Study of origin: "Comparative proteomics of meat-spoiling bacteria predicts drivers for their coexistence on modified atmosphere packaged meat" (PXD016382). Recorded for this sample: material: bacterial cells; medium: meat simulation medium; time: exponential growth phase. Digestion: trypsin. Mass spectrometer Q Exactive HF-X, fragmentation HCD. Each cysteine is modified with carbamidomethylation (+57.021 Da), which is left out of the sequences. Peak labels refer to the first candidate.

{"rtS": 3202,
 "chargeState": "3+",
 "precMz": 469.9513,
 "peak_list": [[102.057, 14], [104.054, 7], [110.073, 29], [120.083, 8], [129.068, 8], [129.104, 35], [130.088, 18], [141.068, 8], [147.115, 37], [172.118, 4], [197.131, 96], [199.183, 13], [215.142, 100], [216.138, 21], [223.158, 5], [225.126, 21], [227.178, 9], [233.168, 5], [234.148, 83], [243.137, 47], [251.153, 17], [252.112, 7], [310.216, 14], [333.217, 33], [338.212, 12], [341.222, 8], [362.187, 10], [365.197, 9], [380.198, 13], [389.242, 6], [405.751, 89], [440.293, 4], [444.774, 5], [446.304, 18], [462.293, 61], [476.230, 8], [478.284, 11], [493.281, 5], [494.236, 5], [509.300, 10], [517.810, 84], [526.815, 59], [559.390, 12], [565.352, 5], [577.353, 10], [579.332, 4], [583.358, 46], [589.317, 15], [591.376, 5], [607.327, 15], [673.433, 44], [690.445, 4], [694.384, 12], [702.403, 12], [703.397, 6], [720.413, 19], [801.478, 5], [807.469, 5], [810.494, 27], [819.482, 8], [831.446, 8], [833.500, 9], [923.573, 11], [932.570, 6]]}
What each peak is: 215.142 a_2 | 405.751 y_7++ | 517.810 y_9-H2O++ | 234.148 y_2 | 462.293 y_8++ | 526.815 y_9++ | 243.137 b_2 | 583.358 y_10++ | 673.433 y_6 | 147.115 y_1 | 129.104 y_1-H2O | 333.217 y_3 | 110.073 immonium H | 810.494 y_7 | 216.138 y_2-H2O | 225.126 b_2-H2O | 130.088 y_1-NH3 | 446.304 y_4 | 251.153 internal-LH | 102.057 a_1 | 199.183 internal-LI-CO | 380.198 internal-ELH | 338.212 b_3-H2O | 559.390 y_5 | 478.284 internal-LHNL | 923.573 y_8 | 362.187 internal-ELH-H2O | 227.178 internal-LI | 365.197 internal-LHN | 341.222 internal-NLL | 831.446 b_7-H2O | 252.112 internal-HN | 389.242 y_10+++ | 493.281 internal-IELH | 223.158 internal-LH-CO | 440.293 internal-NLLV
Peptide call: ELIELHNLLVSK
Probability correct: 0.99
Close rivals: none close
Molecular formula: C64H110N16O19
Error: +13.3 ppm
Explained intensity: 76%
Taxon: Carnobacterium maltaromaticum
Stretches of unproven order: E1-L2